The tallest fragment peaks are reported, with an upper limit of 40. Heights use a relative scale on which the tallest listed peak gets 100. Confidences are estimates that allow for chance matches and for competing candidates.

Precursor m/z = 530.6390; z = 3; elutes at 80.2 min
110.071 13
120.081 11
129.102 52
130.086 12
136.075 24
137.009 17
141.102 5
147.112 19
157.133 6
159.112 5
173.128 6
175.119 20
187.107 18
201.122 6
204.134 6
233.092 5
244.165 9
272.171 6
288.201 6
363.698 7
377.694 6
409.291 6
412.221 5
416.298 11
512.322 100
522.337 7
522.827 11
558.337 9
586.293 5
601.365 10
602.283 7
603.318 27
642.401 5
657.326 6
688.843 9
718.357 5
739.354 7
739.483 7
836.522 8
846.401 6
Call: RGDKEAPPPALLTPK
Assignment confidence: good
Other contenders: none in contention
Modifications: none
Formula: C71H120N20O21
Monoisotopic mass: 1588.8937 Da
Bonds covered: 5 of 14
Order not fixed by the main ion series: R1-E5, P8-T13
Peak annotations: y1-H2O = 129.102; y1-NH3 = 130.086; y1 = 147.112; y2 = 244.165; b7++ = 377.694; b5 = 586.293; b6 = 657.326; y8 = 836.522

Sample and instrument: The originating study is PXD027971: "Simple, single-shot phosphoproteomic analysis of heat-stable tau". Organisms in this study: Macaca mulatta and Rattus norvegicus. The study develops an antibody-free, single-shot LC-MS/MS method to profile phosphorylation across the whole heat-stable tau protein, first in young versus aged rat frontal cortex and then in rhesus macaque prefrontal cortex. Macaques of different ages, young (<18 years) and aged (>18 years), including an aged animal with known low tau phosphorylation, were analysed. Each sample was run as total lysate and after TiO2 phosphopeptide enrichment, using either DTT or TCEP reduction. enzyme=trypsin. Recorded on Q Exactive.